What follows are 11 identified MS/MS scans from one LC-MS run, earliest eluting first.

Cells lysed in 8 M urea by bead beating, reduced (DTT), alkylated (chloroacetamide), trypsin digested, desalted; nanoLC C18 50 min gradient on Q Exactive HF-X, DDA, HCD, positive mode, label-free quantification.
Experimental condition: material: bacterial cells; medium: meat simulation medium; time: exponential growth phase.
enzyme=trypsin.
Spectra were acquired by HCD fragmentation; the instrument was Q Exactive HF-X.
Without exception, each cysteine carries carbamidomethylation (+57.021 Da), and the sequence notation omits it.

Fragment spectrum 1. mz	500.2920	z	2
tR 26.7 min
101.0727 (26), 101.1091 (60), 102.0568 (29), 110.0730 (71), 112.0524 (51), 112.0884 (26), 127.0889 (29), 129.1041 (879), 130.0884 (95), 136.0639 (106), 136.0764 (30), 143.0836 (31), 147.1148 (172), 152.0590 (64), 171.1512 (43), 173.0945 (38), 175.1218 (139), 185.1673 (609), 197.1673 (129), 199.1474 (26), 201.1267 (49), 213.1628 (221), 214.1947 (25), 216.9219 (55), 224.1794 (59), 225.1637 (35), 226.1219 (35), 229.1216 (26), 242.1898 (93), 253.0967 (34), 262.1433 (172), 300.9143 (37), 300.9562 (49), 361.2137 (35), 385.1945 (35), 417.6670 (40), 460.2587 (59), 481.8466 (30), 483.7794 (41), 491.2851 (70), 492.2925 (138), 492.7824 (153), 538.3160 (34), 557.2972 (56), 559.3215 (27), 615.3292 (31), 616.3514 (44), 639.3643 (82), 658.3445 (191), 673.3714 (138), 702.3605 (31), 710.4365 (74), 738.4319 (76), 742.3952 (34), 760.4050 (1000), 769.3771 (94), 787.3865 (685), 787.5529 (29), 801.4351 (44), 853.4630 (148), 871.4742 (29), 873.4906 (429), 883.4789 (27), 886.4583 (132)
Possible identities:
1. RGIGPGTVDK, 90%
PTMs: none
Explained intensity: 25%
Labelled peaks:
immonium K: 101.1091
immonium R-NH3: 112.0884
y(1)-H2O: 129.1041
y(1)-NH3: 130.0884
y(1): 147.1148
y(2): 262.1433
y(3): 361.2137
p-H2O^2+: 491.2851
b(6): 538.3160
b(7): 639.3643
a(8): 710.4365
b(8): 738.4319
b(9): 853.4630

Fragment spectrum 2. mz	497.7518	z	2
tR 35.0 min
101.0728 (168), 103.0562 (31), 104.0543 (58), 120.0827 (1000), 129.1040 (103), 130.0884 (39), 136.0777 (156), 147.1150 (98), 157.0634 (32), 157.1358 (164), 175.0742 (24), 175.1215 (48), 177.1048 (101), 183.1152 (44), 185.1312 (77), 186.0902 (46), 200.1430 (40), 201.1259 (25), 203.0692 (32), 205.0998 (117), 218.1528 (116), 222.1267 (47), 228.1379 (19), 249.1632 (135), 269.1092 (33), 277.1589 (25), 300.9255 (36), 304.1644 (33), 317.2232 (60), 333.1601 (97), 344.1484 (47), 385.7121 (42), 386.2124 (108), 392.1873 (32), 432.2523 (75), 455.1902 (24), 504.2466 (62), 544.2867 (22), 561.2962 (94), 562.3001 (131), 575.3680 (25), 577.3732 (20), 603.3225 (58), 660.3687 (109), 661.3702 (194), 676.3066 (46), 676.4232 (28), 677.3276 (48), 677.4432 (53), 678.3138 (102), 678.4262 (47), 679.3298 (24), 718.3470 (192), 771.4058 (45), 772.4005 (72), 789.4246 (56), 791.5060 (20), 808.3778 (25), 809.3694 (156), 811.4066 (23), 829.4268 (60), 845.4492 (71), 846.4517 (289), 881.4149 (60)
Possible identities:
1. LYDVAEER, 90%
PTMs: none
Explained intensity: 17%
From protein: Sigma 54-interacting transcriptional regulator (RAK27_08320, A0AAW9JYE9)
Protein's organism: Carnobacterium maltaromaticum
Labelled peaks:
immonium Y: 136.0777
y(1): 175.1215
a(2): 249.1632
b(2): 277.1589
y(2): 304.1644
b(3): 392.1873
y(4): 504.2466
b(5)-H2O: 544.2867
b(5): 562.3001
y(5): 603.3225
y(6): 718.3470
y(7): 881.4149
Probable co-eluting peptide: FGQVEDVAK [z=2] - y(1) 147.1150, b(2) 205.0998, y(2) 218.1528, y(3) 317.2232, b(3) 333.1601, y(4) 432.2523, y(5) 561.2962, y(6) 660.3687, b(6) 676.3066, y(8) 845.4492

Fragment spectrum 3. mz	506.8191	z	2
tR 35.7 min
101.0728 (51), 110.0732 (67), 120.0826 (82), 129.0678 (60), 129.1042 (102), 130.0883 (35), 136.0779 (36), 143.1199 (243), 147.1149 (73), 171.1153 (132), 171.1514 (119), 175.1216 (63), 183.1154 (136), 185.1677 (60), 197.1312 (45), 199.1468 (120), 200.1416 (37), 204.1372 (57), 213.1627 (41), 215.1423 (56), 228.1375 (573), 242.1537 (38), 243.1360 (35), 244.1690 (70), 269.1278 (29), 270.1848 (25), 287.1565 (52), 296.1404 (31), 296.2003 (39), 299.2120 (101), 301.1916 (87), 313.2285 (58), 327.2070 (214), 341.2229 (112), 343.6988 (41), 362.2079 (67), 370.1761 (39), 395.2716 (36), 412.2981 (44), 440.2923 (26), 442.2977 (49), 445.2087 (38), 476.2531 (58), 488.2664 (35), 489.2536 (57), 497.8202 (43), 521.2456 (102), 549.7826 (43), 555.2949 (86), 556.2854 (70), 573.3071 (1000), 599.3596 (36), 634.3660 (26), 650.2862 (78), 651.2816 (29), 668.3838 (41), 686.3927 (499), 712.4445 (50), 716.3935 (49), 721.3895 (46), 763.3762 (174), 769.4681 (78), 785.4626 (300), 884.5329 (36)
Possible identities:
1. ERVTLIGPK, 90%
PTMs: none
Explained intensity: 10%
From protein: Phosphate propanoyltransferase (eutD, A0AAW9JYQ1)
Protein's organism: Carnobacterium maltaromaticum
Labelled peaks:
y(1)-H2O: 129.1042
y(1)-NH3: 130.0883
y(1): 147.1149
y(2): 244.1690
b(2)-NH3: 269.1278
y(3): 301.1916
y(8)^2+: 442.2977
b(5): 599.3596
b(6): 712.4445
b(7): 769.4681
Probable co-eluting peptide: GAVVLPNGTGK [z=2] - b(2) 129.0678, y(2) 204.1372, b(3) 228.1375, b(4) 327.2070, y(4) 362.2079, b(5) 440.2923, y(5) 476.2531, y(6) 573.3071, y(7) 686.3927, y(8) 785.4626, y(9) 884.5329

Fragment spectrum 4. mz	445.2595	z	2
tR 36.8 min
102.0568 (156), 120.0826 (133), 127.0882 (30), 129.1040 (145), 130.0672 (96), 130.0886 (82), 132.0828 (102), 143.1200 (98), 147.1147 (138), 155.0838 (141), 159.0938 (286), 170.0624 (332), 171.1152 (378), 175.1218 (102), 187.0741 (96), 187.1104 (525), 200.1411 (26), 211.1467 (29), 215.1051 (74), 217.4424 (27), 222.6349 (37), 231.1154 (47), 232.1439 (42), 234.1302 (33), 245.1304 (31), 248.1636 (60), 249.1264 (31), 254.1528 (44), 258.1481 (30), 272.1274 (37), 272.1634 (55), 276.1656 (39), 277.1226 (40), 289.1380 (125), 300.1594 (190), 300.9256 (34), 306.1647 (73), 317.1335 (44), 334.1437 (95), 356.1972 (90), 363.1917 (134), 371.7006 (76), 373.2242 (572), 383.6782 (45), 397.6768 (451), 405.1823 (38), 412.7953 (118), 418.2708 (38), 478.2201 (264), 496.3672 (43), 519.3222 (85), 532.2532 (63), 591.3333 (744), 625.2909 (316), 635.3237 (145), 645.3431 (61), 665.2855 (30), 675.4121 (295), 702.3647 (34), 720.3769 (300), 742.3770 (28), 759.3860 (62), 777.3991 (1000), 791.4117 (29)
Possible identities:
1. DVGVTGITK, 90%
PTMs: none
Explained intensity: 16%
From protein: Phosphate-binding protein (RAK27_08875, A0AAW9JTA4)
Protein's organism: Carnobacterium maltaromaticum
Labelled peaks:
y(1)-H2O: 129.1040
y(1)-NH3: 130.0886
y(1): 147.1147
a(2): 187.1104
b(2): 215.1051
y(2): 248.1636
b(3): 272.1274
y(4): 418.2708
y(5): 519.3222
y(7): 675.4121

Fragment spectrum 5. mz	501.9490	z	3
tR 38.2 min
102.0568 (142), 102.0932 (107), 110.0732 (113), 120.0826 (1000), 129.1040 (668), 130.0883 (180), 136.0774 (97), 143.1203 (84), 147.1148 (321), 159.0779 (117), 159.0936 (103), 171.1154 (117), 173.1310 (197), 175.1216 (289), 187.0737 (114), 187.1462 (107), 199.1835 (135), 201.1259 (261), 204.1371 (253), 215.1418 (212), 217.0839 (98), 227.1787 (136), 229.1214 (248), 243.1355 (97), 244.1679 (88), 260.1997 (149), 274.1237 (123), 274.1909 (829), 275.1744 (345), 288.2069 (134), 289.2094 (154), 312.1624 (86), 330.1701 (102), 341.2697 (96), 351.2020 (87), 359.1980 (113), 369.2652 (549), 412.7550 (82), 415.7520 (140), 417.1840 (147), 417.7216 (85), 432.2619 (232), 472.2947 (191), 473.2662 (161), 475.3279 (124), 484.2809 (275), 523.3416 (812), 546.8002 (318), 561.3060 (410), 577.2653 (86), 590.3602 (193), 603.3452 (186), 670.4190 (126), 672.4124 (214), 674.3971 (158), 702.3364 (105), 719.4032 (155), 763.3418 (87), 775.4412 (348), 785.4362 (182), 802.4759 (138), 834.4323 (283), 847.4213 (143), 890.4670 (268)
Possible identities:
1. RVLPGFDEDSKIK, 99%
PTMs: none
Explained intensity: 39%
From protein: DUF1846 domain-containing protein (RAK27_14905, A0AAW9JT05)
Protein's organism: Carnobacterium maltaromaticum
Labelled peaks:
immonium E: 102.0568
immonium F: 120.0826
y(1)-H2O: 129.1040
y(1)-NH3: 130.0883
y(1): 147.1148
y(2): 260.1997
a(3): 341.2697
y(6)-H2O^2+: 351.2020
b(3): 369.2652
internal PGFD: 417.1840
y(7)^2+: 417.7216
y(4): 475.3279
b(5): 523.3416
y(5): 590.3602
b(6): 670.4190
y(6): 719.4032
b(7): 785.4362
y(7): 834.4323

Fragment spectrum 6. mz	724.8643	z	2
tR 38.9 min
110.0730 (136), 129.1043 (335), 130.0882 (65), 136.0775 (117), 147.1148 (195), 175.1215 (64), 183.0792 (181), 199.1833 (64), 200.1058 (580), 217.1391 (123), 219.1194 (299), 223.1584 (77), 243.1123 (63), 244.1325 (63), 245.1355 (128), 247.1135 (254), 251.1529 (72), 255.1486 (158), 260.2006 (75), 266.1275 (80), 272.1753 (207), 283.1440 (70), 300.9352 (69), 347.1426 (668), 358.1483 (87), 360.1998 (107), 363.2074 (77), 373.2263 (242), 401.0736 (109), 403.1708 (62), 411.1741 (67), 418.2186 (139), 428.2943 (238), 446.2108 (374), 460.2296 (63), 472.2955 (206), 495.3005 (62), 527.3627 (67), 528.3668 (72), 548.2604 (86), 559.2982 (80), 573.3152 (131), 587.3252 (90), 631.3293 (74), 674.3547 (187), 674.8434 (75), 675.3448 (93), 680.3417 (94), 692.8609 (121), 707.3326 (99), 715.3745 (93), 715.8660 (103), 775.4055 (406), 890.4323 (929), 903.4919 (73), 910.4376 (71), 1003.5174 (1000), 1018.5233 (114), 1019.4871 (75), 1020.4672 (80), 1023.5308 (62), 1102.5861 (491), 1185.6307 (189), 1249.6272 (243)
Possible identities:
1. AQM(ox)VIDTSDVTPR, 99%
PTMs: oxidation on M3
Explained intensity: 66%
From protein: RNase adapter RapZ (rapZ, A0AAW9JZ18)
Protein's organism: Carnobacterium maltaromaticum
Labelled peaks:
y(1): 175.1215
b(2)-NH3: 183.0792
b(2): 200.1058
internal M(ox)V-CO: 219.1194
internal M(ox)V: 247.1135
y(2)-NH3: 255.1486
y(2): 272.1753
b(3)-CH4SO: 283.1440
b(3): 347.1426
internal M(ox)VI: 360.1998
y(3): 373.2263
a(4): 418.2186
b(4): 446.2108
y(4): 472.2955
b(5)-CH4SO: 495.3005
b(5): 559.2982
y(5): 587.3252
y(6): 674.3547
y(12)-H2O^2+: 680.3417
p-H2O^2+: 715.8660
y(7): 775.4055
y(8): 890.4323
y(9): 1003.5174
y(10): 1102.5861
y(11)-CH4SO: 1185.6307
y(11): 1249.6272

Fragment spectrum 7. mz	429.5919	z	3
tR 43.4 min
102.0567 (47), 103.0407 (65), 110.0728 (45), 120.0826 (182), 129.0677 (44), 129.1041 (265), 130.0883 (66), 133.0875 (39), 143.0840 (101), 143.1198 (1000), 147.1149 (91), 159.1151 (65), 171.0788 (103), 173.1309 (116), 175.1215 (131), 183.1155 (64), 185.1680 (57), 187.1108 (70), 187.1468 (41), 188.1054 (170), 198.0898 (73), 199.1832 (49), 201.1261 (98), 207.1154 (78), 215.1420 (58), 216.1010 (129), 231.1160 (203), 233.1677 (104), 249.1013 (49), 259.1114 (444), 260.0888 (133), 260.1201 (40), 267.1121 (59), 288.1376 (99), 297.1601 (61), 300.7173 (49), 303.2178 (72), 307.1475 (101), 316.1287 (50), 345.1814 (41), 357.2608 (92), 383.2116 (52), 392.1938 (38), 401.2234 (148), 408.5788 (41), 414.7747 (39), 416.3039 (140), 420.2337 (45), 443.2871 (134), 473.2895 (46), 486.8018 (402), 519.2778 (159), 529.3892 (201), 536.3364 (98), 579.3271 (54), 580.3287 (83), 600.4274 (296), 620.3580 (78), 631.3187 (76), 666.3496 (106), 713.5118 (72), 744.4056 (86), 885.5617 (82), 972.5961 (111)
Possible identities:
1. NTVSGDIALLKR, 99%
PTMs: none
Explained intensity: 34%
From protein: Serine--tRNA ligase (serS, A0AAW9K892)
Protein's organism: Carnobacterium maltaromaticum
Labelled peaks:
y(1): 175.1215
a(2): 188.1054
b(2)-H2O: 198.0898
b(2): 216.1010
internal SGD: 260.0888
b(3)-H2O: 297.1601
y(5)^2+: 300.7173
y(2): 303.2178
internal TVSG: 345.1814
y(6)^2+: 357.2608
y(7)^2+: 414.7747
y(3): 416.3039
y(8)^2+: 443.2871
y(9)^2+: 486.8018
y(4): 529.3892
y(10)^2+: 536.3364
y(5): 600.4274
y(6): 713.5118
y(8): 885.5617
y(9): 972.5961

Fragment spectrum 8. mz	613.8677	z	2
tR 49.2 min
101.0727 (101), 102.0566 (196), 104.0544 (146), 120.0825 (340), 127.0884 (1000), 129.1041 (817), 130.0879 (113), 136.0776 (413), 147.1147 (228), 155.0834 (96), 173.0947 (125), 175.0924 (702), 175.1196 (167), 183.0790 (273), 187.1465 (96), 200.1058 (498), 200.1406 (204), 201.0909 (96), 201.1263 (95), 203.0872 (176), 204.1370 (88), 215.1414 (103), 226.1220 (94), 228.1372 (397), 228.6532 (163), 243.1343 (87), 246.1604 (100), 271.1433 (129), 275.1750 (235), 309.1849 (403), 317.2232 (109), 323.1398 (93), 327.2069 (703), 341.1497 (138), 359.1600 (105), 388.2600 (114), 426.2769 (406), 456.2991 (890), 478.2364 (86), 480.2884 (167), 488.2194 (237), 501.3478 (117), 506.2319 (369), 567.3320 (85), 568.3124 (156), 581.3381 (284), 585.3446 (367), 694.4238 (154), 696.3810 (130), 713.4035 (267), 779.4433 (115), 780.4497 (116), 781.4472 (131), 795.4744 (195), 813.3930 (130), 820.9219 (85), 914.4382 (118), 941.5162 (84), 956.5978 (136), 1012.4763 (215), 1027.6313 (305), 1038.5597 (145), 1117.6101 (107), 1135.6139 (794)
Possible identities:
1. AQANDIILIAGK, 90%
PTMs: none
Explained intensity: 21%
From protein: UDP-N-acetylmuramoyl-L-alanyl-D-glutamate--2,6-diaminopimelate ligase (murE, A0AAW9JXV3)
Protein's organism: Carnobacterium maltaromaticum
Labelled peaks:
immonium Q: 101.0727
y(1)-H2O: 129.1041
y(1)-NH3: 130.0879
y(1): 147.1147
b(2)-NH3: 183.0790
b(2): 200.1058
y(2): 204.1370
b(3): 271.1433
y(3): 275.1750
y(4): 388.2600
y(5): 501.3478
y(9): 956.5978
y(10): 1027.6313

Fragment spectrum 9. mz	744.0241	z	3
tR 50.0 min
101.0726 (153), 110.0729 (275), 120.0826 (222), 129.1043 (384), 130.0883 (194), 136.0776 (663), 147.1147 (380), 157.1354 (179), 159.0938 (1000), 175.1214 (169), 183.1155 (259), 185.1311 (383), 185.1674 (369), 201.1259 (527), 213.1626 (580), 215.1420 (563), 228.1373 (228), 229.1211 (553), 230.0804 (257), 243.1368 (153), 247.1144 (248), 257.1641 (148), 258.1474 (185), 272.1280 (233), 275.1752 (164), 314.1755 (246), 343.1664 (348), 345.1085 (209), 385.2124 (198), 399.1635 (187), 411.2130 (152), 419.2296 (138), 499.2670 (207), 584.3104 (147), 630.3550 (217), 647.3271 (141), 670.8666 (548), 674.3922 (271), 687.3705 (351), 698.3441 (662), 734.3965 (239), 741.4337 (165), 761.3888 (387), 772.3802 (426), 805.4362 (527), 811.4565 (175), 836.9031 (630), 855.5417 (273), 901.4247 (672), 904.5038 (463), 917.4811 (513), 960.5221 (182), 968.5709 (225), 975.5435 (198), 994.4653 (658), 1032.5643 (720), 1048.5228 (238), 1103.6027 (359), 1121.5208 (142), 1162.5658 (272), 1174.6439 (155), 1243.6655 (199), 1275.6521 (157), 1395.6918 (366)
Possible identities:
1. ELWEESGRYETYGPNLMR, 90%
PTMs: none
Explained intensity: 26%
From protein: Proline--tRNA ligase (proS, A0AAW9JR97)
Protein's organism: Carnobacterium maltaromaticum
Labelled peaks:
immonium Y: 136.0776
immonium W: 159.0938
y(1): 175.1214
a(2): 215.1420
b(2): 243.1368
b(3)-H2O: 411.2130
y(6): 687.3705
y(13)^2+: 772.3802
y(14)^2+: 836.9031
y(15)^2+: 901.4247
y(16)^2+: 994.4653
Probable co-eluting peptide: IAEAAGAVAVM(ox)ALER [z=2] - b(2) 185.1311, b(3) 314.1755, b(4) 385.2124, b(7) 584.3104, y(6) 734.3965, y(7) 805.4362, y(8) 904.5038, y(9) 975.5435, y(10) 1032.5643, y(11) 1103.6027, y(12) 1174.6439

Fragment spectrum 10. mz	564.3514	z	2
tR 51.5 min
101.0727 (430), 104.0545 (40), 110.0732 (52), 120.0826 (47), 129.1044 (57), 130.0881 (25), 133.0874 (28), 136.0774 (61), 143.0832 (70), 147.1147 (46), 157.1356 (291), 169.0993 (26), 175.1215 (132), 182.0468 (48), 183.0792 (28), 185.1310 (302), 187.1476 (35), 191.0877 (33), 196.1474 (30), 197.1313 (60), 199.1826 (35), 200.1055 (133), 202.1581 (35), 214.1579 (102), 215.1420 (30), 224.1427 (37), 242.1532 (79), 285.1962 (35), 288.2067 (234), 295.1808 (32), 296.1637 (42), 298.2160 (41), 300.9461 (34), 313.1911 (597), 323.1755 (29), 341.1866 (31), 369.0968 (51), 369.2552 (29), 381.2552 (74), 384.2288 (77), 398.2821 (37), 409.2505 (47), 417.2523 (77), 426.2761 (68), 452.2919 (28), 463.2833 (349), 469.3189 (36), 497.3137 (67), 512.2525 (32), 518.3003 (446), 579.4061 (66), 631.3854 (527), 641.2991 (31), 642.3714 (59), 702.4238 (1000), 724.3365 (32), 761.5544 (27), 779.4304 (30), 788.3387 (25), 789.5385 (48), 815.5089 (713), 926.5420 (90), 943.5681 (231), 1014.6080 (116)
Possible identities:
1. LAQLAITELR, 99%
PTMs: none
Explained intensity: 83%
From protein: NH(3)-dependent NAD(+) synthetase (nadE, A0AAW9K926)
Protein's organism: Carnobacterium maltaromaticum
Labelled peaks:
immonium Q: 101.0727
a(2): 157.1356
y(1): 175.1215
b(2): 185.1310
internal IT-CO: 187.1476
internal IT-H2O: 197.1313
internal AQ: 200.1055
internal QL-CO: 214.1579
internal IT: 215.1420
internal QL: 242.1532
a(3): 285.1962
y(2): 288.2067
b(3)-H2O: 295.1808
b(3)-NH3: 296.1637
internal LAI: 298.2160
b(3): 313.1911
internal AQLA: 384.2288
a(4): 398.2821
b(4)-NH3: 409.2505
y(3): 417.2523
b(4): 426.2761
y(8)-H2O^2+: 463.2833
a(5): 469.3189
b(5): 497.3137
y(4): 518.3003
y(5): 631.3854
y(6): 702.4238
y(7): 815.5089
y(8)-NH3: 926.5420
y(8): 943.5681
y(9): 1014.6080

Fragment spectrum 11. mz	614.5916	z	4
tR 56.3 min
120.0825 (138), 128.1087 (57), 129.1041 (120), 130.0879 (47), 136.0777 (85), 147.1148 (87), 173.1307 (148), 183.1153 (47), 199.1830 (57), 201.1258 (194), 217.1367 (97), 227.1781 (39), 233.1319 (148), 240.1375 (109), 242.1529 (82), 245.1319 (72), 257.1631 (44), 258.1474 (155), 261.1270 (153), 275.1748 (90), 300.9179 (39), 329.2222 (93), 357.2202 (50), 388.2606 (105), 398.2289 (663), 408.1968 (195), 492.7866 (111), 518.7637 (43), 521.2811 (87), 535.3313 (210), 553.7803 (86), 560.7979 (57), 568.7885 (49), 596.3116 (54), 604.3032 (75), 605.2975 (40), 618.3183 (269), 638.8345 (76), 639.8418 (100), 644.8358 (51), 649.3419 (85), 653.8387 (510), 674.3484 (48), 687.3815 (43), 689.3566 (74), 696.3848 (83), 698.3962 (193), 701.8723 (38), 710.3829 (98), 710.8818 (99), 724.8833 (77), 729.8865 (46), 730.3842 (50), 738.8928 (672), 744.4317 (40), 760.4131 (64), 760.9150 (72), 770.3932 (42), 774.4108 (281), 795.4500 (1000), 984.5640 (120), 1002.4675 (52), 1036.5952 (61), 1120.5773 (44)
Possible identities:
1. VTGVFLTHGHADAIGALPYFLQK, 99%
PTMs: none
Explained intensity: 78%
From protein: Ribonuclease J (rnj, A0AAW9K6W0)
Protein's organism: Carnobacterium maltaromaticum
Labelled peaks:
immonium F: 120.0825
y(1)-H2O: 129.1041
y(1)-NH3: 130.0879
immonium Y: 136.0777
y(1): 147.1148
a(2): 173.1307
b(2)-H2O: 183.1153
b(2): 201.1258
internal PY-CO: 233.1319
b(3)-H2O: 240.1375
internal LQ: 242.1529
y(2)-H2O: 257.1631
b(3): 258.1474
internal PY: 261.1270
y(2): 275.1748
a(4): 329.2222
b(4): 357.2202
y(3): 388.2606
y(6)^2+: 398.2289
internal PYF: 408.1968
internal LPYF: 521.2811
y(4): 535.3313
b(12)^2+: 618.3183
b(13)-H2O^2+: 644.8358
internal PYFLQ: 649.3419
b(13)^2+: 653.8387
y(5): 698.3962
b(14)^2+: 710.3829
b(14)^2+ iso1: 710.8818
b(15)-H2O^2+: 729.8865
b(15)-H2O^2+ iso1: 730.3842
b(15)^2+: 738.8928
b(16)^2+: 774.4108
y(6): 795.4500
y(9): 1036.5952